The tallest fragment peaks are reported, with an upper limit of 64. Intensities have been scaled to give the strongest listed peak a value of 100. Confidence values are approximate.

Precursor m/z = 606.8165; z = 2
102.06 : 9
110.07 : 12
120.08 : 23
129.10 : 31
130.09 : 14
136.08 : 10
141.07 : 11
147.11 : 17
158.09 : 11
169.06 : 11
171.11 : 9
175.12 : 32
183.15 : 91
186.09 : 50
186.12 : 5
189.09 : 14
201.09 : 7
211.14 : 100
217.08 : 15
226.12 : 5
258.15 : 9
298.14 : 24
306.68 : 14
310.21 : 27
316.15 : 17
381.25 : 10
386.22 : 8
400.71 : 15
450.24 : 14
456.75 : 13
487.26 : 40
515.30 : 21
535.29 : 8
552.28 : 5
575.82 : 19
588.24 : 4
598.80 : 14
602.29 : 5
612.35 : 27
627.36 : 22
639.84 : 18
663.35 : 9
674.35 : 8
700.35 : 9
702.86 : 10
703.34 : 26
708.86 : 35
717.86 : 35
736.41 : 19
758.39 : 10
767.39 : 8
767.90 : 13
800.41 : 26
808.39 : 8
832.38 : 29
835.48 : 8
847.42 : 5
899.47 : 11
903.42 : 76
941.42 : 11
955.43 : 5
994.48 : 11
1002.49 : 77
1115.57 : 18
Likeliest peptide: PLVAETDTPNR, 99%
PTMs: none
Elemental formula: C51H85N15O19
Precursor mass error: +3.2 ppm
Matched intensity: 47%
Source protein: 3-hydroxy-3-methylglutaryl-coenzyme A reductase (HMGCR, P04035)
Protein positions: 402-412
Taxon: Homo sapiens
Neutral mass: 1211.618 Da
Identified fragments: E immonium = 102.06 | y1-NH3 = 158.09 | int. VA = 171.11 | y1 = 175.12 | a2 = 183.15 | int. TD-CO = 189.09 | int. AE = 201.09 | b2 = 211.14 | int. TD = 217.08 | b3 = 310.21 | b4 = 381.25 | y3 = 386.22 | y4 = 487.26 | y5 = 602.29 | y6 = 703.34 | y7 = 832.38 | y8 = 903.42 | y9 = 1002.49 | y10 = 1115.57

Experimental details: The sample under study is from Homo sapiens. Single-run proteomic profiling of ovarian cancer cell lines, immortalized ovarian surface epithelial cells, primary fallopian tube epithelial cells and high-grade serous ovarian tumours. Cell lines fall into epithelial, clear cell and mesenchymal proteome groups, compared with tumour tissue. Cleavage enzyme: trypsin. Fragmented by HCD.